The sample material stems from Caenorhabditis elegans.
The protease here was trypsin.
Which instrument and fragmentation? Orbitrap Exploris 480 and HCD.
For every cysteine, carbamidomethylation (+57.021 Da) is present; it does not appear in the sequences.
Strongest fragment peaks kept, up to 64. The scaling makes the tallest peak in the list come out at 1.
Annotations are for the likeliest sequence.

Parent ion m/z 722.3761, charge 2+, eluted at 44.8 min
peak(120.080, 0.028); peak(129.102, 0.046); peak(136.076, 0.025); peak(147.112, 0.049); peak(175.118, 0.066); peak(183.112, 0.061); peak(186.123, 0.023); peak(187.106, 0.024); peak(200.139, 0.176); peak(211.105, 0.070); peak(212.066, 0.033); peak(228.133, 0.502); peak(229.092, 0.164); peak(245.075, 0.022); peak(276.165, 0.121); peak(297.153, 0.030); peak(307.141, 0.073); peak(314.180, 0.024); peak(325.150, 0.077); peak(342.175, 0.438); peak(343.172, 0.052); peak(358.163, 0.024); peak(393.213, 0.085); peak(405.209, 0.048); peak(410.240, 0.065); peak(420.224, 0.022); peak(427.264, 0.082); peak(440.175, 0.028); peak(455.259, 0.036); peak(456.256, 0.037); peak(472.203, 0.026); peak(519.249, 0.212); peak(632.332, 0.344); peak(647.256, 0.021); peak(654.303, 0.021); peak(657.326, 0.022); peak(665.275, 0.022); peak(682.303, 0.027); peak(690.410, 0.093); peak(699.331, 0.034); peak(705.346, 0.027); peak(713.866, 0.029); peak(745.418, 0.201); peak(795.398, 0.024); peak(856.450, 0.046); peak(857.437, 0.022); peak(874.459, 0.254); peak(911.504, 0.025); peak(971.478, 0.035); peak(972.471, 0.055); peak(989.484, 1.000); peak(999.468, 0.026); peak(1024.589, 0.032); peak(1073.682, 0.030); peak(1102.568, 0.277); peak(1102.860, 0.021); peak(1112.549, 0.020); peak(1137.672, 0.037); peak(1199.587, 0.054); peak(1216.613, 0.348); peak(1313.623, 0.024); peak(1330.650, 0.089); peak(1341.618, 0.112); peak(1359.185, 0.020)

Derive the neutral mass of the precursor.
Neutral mass = 2 × (m/z − 1.00728) = 1442.738 Da.

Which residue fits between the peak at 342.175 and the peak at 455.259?
gap=113.084; residue=leucine or isoleucine (L/I); residue mass=113.084

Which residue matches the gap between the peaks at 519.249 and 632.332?
The gap amounts to 113.083; the matching residue is leucine or isoleucine (L/I) at residue mass 113.084.

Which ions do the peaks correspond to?
175.118	y1
276.165	y2
405.209	y3
519.249	y4
632.332	y5
745.418	y6
874.459	y7
989.484	y8
1102.568	y9
1216.613	y10
1330.650	y11
228.133	b2
342.175	b3
455.259	b4
699.331	b6
856.450	y7-H2O
857.437	y7-NH3
971.478	y8-H2O
1199.587	y10-NH3
1313.623	y11-NH3
211.105	b2-NH3
325.150	b3-NH3
682.303	b6-NH3
200.139	a2
314.180	a3
427.264	a4
229.092	int NN
245.075	int DE
472.203	int NIDE

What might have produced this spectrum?
INNIDEILNETR
Conf.: 99%